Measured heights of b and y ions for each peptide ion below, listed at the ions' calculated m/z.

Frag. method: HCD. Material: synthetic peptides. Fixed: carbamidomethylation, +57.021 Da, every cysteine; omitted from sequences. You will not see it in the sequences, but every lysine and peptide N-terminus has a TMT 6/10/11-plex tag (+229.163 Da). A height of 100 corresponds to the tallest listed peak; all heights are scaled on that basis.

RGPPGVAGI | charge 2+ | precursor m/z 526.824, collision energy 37
132.102 ... 42 <y1>
189.123 ... 68 <y2>
260.160 ... 19 <y3>
319.203 ... 12 <b4²⁺>
347.714 ... 49 <b5²⁺>
359.229 ... 1 <y4>
386.271 ... 22 <b1>
397.248 ... 90 <b6²⁺>
432.766 ... 100 <b7²⁺>
443.293 ... 16 <b2>
461.277 ... 66 <b8²⁺>
513.303 ... 7 <y6>
540.346 ... 1 <b3>
610.356 ... 16 <y7>
667.377 ... 3 <y8>
694.420 ... 15 <b5>
793.488 ... 22 <b6>
864.525 ... 10 <b7>
921.547 ... 8 <b8>

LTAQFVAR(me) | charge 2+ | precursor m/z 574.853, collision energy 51
189.135 ... 100 <y1>
260.172 ... 9 <y2>
343.254 ... 43 <b1>
359.240 ... 4 <y3>
444.302 ... 54 <b2>
506.309 ... 5 <y4>
515.339 ... 65 <b3>
634.367 ... 2 <y5>
643.398 ... 64 <b4>
705.404 ... 3 <y6>
790.466 ... 7 <b5>
806.452 ... 3 <y7>

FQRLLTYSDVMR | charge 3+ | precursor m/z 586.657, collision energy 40
175.119 ... 72 <y1>
203.118 ... 4 <y3²⁺>
306.159 ... 6 <y2>
331.203 ... 17 <b3²⁺>
377.239 ... 19 <b1>
387.745 ... 3 <b4²⁺>
405.228 ... 55 <y3>
444.287 ... 4 <b5²⁺>
494.811 ... 6 <b6²⁺>
505.297 ... 10 <b2>
520.255 ... 7 <y4>
576.342 ... 5 <b7²⁺>
607.287 ... 18 <y5>
619.858 ... 7 <b8²⁺>
627.337 ... 1 <y10²⁺>
677.372 ... 100 <b9²⁺>
691.366 ... 4 <y11²⁺>
726.906 ... 8 <b10²⁺>
770.350 ... 16 <y6>
792.426 ... 5 <b11²⁺>
871.398 ... 20 <y7>
984.482 ... 8 <y8>
1097.566 ... 6 <y9>
1353.736 ... 3 <b9>

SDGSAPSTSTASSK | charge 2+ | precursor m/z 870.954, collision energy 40
317.202 ... 20 <b1>
376.276 ... 37 <y1>
432.229 ... 100 <b2>
463.308 ... 34 <y2>
489.251 ... 19 <b3>
547.798 ... 3 <y9²⁺>
550.340 ... 41 <y3>
576.283 ... 75 <b4>
621.377 ... 28 <y4>
647.320 ... 74 <b5>
722.425 ... 16 <y5>
744.373 ... 5 <b6>
809.457 ... 22 <y6>
831.405 ... 9 <b7>
910.504 ... 13 <y7>
932.452 ... 9 <b8>
997.536 ... 7 <y8>
1019.484 ... 7 <b9>
1094.589 ... 67 <y9>
1120.532 ... 7 <b10>
1165.626 ... 11 <y10>
1191.569 ... 7 <b11>
1252.658 ... 5 <y11>
1278.601 ... 5 <b12>
1309.680 ... 23 <y12>
1365.633 ... 3 <b13>
1424.707 ... 3 <y13>

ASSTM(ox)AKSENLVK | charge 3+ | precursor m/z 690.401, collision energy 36
301.207 ... 44 <b1>
376.276 ... 100 <y1>
388.239 ... 23 <b2>
475.271 ... 13 <b3>
475.344 ... 44 <y2>
576.319 ... 31 <b4>
588.428 ... 19 <y3>
619.844 ... 6 <b8²⁺>
638.405 ... 27 <y7²⁺>
673.924 ... 27 <y8²⁺>
723.354 ... 4 <b5>
741.387 ... 19 <b10²⁺>
747.442 ... 8 <y9²⁺>
794.392 ... 4 <b6>
797.929 ... 21 <b11²⁺>
831.514 ... 21 <y5>
841.482 ... 6 <y11²⁺>
847.463 ... 21 <b12²⁺>
884.998 ... 15 <y12²⁺>
918.546 ... 40 <y6>
1275.804 ... 4 <y7>
1693.919 ... 10 <b12>

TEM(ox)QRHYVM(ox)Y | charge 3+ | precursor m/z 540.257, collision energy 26
182.081 ... 10 <y1>
329.117 ... 27 <y2>
428.185 ... 3 <y3>
446.231 ... 4 <b5²⁺>
460.260 ... 2 <b2>
514.761 ... 27 <b6²⁺>
580.255 ... 1 <y8²⁺>
596.293 ... 45 <b7²⁺>
645.827 ... 100 <b8²⁺>
719.344 ... 35 <b9²⁺>

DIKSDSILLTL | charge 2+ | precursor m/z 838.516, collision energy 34
132.102 ... 3 <y1>
233.150 ... 16 <y2>
345.197 ... 11 <b1>
458.281 ... 3 <b2>
509.303 ... 95 <b5²⁺>
552.819 ... 77 <b6²⁺>
609.361 ... 95 <b7²⁺>
665.903 ... 100 <b8²⁺>
722.445 ... 29 <b9²⁺>
772.969 ... 6 <b10²⁺>
815.539 ... 1 <b3>
1017.598 ... 4 <b5>
1104.630 ... 4 <b6>
1217.714 ... 4 <b7>
1330.798 ... 3 <b8>

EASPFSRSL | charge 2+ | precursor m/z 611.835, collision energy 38
132.102 ... 11 <y1>
219.134 ... 32 <y2>
359.213 ... 60 <b1>
375.235 ... 6 <y3>
430.250 ... 33 <b2>
462.267 ... 6 <y4>
502.772 ... 56 <b7²⁺>
517.282 ... 100 <b3>
546.288 ... 21 <b8²⁺>
609.336 ... 3 <y5>
614.335 ... 2 <b4>
706.388 ... 26 <y6>
761.403 ... 29 <b5>
793.420 ... 11 <y7>
848.435 ... 12 <b6>
864.457 ... 27 <y8>

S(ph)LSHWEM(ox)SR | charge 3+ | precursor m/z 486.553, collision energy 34
175.119 ... 74 <y1>
262.151 ... 23 <y2>
362.658 ... 11 <y5²⁺>
367.675 ... 56 <b4²⁺>
397.169 ... 26 <b1>
409.186 ... 31 <y3>
431.187 ... 36 <y6²⁺>
460.715 ... 20 <b5²⁺>
474.703 ... 9 <y7²⁺>
525.236 ... 18 <b6²⁺>
538.229 ... 100 <y4>
597.285 ... 10 <b3>
724.308 ... 98 <y5>
734.344 ... 25 <b4>

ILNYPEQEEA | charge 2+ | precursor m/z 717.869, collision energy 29
219.098 ... 5 <y2>
343.254 ... 5 <b1>
456.338 ... 7 <b2>
570.381 ... 26 <b3>
702.294 ... 11 <y6>
733.445 ... 100 <b4>
959.540 ... 35 <b6>
1087.599 ... 21 <b7>
1216.641 ... 16 <b8>